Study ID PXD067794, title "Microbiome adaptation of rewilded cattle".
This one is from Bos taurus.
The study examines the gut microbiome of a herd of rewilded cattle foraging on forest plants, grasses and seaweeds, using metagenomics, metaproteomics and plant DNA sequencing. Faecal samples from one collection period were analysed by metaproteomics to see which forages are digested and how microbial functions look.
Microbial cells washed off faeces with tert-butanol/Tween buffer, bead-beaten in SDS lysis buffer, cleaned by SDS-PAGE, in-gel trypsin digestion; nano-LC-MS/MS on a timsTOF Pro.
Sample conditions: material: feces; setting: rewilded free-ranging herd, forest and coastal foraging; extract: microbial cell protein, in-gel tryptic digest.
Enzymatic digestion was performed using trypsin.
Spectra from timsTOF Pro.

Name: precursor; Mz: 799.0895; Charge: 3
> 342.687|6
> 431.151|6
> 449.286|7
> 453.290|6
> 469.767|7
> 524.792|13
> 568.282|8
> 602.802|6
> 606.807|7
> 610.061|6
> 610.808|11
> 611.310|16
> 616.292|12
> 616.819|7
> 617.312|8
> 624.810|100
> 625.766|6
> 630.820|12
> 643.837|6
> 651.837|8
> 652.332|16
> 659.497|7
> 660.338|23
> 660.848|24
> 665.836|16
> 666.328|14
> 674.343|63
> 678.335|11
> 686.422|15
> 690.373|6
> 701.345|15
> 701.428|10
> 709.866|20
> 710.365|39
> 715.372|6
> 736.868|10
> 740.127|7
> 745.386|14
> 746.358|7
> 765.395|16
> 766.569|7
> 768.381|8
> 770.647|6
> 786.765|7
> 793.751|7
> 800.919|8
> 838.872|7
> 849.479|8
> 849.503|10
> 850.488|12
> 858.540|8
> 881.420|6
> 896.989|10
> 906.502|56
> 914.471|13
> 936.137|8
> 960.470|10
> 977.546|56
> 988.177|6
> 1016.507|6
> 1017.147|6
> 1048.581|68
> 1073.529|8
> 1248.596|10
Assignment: IVVHPSWNSNNVAAGYDIAVLR (fairly confident)
PTMs: none; Precursor error: +0.9 ppm; Explained intensity: 52%; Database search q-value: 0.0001; Protein: Chymotrypsin-like elastase family member 1 (CELA1, Q28153); Taxon: Bos taurus; Observed mass: 2394.247 Da; Order not shown by the fragments: I1-H4, P5-N11, D17-R22
Peak annotations: {"y6": 686.422, "y7": 849.479, "y8": 906.502, "y9": 977.546, "y10": 1048.581, "y10++": 524.792, "b4": 449.286, "b11": 1248.596, "b11++": 624.810, "b12++": 674.343, "b13++": 709.866, "b14++": 745.386, "b11-NH3++": 616.292, "b12-NH3++": 665.836, "b13-NH3++": 701.345, "b14-NH3++": 736.868, "b18-H2O++": 960.470}